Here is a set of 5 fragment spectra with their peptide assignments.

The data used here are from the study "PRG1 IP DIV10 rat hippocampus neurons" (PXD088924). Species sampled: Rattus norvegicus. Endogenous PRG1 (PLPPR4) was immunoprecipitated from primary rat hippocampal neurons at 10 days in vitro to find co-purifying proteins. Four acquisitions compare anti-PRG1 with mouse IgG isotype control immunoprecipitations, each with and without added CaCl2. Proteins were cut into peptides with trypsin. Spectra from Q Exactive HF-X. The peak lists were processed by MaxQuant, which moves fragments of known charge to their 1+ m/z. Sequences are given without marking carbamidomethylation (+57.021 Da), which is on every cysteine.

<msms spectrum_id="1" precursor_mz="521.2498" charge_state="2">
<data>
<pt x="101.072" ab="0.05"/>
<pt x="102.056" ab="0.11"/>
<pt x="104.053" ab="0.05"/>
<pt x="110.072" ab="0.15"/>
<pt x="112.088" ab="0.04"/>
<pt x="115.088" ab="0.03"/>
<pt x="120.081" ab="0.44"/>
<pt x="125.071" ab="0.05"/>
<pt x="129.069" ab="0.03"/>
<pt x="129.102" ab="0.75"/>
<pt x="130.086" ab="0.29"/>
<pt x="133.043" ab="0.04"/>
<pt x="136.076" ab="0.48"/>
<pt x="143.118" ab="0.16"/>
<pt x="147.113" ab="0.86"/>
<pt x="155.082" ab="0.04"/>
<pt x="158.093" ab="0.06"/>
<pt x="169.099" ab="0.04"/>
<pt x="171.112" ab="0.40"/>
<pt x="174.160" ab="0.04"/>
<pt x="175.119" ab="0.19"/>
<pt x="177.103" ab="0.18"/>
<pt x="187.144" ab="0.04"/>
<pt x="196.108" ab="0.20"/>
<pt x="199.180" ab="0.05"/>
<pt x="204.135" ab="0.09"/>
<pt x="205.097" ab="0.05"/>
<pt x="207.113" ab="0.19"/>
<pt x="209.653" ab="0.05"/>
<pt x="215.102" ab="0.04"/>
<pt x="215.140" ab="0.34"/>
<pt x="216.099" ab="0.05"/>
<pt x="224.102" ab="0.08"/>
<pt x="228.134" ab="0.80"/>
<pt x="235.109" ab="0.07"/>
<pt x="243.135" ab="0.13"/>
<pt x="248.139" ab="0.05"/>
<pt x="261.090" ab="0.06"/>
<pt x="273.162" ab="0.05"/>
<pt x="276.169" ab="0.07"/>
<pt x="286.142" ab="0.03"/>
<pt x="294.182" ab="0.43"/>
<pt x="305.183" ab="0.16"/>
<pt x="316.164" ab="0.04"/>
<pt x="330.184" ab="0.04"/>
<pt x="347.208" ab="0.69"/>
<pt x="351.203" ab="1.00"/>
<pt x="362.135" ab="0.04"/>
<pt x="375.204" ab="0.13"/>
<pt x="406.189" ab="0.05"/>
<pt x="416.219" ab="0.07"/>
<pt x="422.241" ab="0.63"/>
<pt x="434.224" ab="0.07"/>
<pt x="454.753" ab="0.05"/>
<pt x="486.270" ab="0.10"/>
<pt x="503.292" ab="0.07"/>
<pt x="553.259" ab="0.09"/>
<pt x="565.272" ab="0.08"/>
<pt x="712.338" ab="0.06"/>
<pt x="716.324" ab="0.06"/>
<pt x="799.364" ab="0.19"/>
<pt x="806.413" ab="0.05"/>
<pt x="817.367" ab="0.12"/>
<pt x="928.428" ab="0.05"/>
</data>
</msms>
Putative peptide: LESFMETGK
Estimated confidence: confident, 99%
Mods: none
Formula: C45H72N10O16S
Explained intensity: 33%
Backbone bonds with an ion: 7 of 8
Organism: Rattus norvegicus
Fragment assignments: E immonium (102.06), M immonium (104.05), F immonium (120.08), y1-H2O+ (129.10), y1-NH3+ (130.09), y1+ (147.11), y2+ (204.14), a2+ (215.14), b2+ (243.14), y3+ (305.18), y4-H2O+ (416.22), y4+ (434.22), y5+ (565.27), y6+ (712.34), y7+ (799.36)

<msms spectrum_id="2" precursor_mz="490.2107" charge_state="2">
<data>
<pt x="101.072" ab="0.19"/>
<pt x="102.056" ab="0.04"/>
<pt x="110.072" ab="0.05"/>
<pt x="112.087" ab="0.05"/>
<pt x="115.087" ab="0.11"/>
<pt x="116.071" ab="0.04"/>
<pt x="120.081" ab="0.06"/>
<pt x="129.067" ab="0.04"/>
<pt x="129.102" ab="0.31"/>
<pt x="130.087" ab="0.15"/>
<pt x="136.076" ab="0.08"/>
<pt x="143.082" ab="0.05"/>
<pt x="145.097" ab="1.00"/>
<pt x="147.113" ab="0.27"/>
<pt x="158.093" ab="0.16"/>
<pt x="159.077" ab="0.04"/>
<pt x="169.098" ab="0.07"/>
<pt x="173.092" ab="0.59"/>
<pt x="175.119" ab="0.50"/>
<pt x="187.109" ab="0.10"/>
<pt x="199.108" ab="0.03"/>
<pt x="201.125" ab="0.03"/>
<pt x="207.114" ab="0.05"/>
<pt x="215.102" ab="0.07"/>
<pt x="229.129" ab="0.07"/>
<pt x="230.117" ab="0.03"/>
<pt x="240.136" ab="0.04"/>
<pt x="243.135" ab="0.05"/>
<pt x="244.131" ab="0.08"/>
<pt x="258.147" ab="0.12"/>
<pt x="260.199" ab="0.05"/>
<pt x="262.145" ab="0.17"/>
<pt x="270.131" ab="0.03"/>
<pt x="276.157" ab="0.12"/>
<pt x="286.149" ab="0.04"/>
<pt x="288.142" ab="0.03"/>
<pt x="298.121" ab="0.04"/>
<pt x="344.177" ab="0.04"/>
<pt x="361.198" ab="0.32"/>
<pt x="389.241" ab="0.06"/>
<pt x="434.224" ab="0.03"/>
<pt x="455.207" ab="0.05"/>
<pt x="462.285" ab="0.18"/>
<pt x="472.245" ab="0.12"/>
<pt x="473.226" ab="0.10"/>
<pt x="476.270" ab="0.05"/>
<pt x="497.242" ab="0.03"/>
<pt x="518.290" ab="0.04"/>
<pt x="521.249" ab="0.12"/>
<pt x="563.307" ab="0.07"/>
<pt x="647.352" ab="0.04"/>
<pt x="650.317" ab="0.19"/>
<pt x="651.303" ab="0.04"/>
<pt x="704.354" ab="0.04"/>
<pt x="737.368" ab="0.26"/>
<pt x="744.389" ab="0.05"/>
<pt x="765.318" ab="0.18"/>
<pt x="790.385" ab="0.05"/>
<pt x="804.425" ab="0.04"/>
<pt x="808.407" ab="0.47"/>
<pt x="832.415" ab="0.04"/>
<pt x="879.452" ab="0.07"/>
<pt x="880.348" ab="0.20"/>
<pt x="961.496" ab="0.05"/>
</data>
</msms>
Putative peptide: VDDESMQR
Estimated confidence: confident, 99%
Mods: none
Formula: C37H62N12O17S
Explained intensity: 21%
Backbone bonds with an ion: 4 of 7
Organism: Rattus norvegicus
Fragment assignments: Q immonium (101.07), E immonium (102.06), R-NH3 immonium (112.09), y1-NH3+ (158.09), y1+ (175.12), a2+ (187.11), b2+ (215.10), y2-NH3+ (286.15), y4+ (521.25), y6+ (765.32), y7+ (880.35)

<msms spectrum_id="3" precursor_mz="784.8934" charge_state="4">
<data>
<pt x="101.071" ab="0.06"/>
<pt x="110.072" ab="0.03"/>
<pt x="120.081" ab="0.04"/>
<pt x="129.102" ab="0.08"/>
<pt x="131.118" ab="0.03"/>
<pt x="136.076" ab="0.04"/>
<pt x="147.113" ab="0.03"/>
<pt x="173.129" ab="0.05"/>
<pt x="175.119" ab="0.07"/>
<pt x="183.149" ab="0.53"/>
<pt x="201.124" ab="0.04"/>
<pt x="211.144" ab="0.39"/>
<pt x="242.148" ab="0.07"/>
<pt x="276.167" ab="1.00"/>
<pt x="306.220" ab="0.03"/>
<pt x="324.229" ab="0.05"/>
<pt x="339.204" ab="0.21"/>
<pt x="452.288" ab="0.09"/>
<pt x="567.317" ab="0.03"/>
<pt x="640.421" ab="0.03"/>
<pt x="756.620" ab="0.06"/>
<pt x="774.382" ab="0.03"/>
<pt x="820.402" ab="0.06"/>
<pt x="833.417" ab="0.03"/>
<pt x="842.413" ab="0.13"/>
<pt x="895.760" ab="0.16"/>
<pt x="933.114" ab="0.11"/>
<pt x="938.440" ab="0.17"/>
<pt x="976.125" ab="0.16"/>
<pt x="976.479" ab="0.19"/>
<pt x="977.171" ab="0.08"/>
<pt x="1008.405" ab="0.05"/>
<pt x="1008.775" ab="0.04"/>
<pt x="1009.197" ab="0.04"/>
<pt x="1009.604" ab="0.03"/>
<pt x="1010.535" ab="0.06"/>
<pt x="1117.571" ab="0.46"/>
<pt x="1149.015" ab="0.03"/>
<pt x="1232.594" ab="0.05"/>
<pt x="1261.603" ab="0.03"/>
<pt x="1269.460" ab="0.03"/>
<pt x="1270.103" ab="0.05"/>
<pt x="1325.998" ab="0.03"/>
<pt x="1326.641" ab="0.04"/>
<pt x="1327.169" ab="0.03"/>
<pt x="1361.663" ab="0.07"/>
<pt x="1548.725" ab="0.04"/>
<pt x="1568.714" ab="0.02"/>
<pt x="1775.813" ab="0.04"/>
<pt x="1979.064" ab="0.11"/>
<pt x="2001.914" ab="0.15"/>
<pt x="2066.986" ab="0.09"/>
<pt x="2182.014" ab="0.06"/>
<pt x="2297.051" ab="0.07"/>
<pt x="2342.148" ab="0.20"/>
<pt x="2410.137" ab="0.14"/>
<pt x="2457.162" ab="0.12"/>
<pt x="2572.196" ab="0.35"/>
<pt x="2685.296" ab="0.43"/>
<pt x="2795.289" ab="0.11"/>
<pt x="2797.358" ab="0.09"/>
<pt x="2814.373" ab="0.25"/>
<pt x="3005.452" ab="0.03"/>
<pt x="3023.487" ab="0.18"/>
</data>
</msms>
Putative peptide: LPLQLDDAIRPEVEGEEDGRATVNQDTR
Estimated confidence: confident, 99%
Mods: none
Formula: C130H214N40O50
Explained intensity: 69%
Backbone bonds with an ion: 15 of 27
Organism: Rattus norvegicus
Fragment assignments: Q immonium (101.07), TV-CO internal (173.13), y1+ (175.12), a2+ (183.15), TV internal (201.12), b2+ (211.14), LQ internal (242.15), y2+ (276.17), b3-H2O+ (306.22), b3+ (324.23), PLQ internal (339.20), b4+ (452.29), PLQLD internal (567.32), y27++++ (756.62), y7+ (833.42), y24+++ (895.76), y25+++ (938.44), y10+ (1117.57), y11+ (1232.59), y12+ (1361.66), y16+ (1775.81), y18+ (2001.91), y21+ (2342.15), y22+ (2457.16), y23+ (2572.20), y24+ (2685.30), y25-H2O+ (2795.29), y27-H2O+ (3005.45), y27+ (3023.49)

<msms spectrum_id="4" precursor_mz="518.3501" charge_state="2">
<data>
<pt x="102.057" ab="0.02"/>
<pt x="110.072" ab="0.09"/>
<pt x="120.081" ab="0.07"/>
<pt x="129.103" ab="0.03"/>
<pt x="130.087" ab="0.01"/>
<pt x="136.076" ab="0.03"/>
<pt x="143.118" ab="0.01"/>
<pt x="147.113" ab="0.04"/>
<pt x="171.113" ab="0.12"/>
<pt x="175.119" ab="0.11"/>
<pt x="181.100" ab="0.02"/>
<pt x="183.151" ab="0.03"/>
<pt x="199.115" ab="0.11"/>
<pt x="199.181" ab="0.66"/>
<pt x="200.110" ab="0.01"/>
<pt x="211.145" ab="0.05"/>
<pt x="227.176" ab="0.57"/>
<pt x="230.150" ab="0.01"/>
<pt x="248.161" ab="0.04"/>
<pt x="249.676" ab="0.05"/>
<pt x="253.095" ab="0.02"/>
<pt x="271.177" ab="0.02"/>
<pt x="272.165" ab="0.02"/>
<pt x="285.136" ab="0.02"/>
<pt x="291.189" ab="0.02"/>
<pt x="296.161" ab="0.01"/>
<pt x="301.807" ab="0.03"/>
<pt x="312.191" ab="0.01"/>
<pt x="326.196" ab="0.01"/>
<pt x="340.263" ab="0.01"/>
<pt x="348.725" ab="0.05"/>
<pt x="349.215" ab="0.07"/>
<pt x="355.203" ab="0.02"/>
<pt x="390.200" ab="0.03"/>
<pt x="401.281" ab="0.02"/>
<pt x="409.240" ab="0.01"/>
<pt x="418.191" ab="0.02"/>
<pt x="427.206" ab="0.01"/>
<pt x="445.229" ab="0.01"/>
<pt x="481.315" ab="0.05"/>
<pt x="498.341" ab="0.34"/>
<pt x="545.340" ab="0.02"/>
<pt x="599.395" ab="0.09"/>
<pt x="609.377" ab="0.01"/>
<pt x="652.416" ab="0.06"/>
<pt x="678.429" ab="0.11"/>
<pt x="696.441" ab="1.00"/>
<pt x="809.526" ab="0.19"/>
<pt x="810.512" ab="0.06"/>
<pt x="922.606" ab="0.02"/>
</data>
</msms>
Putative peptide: LLLPTPLLR
Estimated confidence: confident, 99%
Mods: none
Formula: C50H90N12O11
Explained intensity: 77%
Backbone bonds with an ion: 7 of 8
Organism: Rattus norvegicus
Fragment assignments: y1+ (175.12), LP-CO internal (183.15), a2+ (199.18), LP internal (211.15), b2+ (227.18), y4++ (249.68), y2-NH3+ (271.18), y5-H2O++ (291.19), PTP internal (296.16), LPT internal (312.19), b3+ (340.26), y6++ (348.73), y3+ (401.28), y4-NH3+ (481.32), y4+ (498.34), y5+ (599.40), y6-H2O+ (678.43), y6+ (696.44), y7+ (809.53), y8+ (922.61)

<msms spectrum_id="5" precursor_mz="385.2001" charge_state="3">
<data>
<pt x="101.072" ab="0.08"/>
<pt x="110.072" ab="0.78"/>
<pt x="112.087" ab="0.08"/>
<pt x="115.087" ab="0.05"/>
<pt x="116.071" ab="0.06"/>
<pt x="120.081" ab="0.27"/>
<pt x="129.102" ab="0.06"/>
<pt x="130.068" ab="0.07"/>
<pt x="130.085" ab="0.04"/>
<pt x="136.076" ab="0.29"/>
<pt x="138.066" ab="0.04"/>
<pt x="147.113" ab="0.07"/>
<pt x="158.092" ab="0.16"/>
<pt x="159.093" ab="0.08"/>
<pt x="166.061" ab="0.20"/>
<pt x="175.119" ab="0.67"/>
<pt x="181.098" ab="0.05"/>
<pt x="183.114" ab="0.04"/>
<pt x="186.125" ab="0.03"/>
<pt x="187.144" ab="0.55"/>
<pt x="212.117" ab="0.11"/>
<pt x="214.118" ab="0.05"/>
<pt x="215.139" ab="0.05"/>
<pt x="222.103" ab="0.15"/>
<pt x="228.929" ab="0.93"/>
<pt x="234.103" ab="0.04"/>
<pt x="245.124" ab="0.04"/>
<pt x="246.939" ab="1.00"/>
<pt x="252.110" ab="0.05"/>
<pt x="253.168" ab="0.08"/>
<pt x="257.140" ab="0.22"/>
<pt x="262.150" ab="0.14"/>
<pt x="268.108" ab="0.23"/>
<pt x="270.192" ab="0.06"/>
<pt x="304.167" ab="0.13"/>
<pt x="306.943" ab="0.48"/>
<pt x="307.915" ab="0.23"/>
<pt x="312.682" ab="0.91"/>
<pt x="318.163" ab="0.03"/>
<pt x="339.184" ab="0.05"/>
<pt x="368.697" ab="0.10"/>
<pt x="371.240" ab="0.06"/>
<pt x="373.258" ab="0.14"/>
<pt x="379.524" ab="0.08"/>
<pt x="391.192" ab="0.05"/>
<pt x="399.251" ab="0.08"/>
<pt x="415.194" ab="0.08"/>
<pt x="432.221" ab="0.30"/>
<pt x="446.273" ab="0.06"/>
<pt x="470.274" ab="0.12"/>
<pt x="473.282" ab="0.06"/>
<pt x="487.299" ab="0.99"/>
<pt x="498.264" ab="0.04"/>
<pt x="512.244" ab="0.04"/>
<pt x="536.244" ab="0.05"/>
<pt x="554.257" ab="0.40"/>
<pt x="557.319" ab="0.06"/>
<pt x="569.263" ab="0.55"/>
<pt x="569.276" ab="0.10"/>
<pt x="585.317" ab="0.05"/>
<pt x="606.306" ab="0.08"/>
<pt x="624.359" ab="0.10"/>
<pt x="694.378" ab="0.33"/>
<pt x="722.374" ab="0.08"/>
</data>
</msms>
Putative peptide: LREWHQER
Estimated confidence: confident, 99%
Mods: none
Formula: C50H76N18O14
Explained intensity: 25%
Backbone bonds with an ion: 4 of 7
Fragment assignments: Q immonium (101.07), H immonium (110.07), R-NH3 immonium (112.09), y1-NH3+ (158.09), W immonium (159.09), y1+ (175.12), b2-NH3+ (253.17), b2+ (270.19), a3+ (371.24), parent-NH3+++ (379.52), y3-NH3+ (415.19), y3+ (432.22), y7-NH3++ (512.24), a4+ (557.32), y4+ (569.28), b4+ (585.32), a5+ (694.38), b5+ (722.37)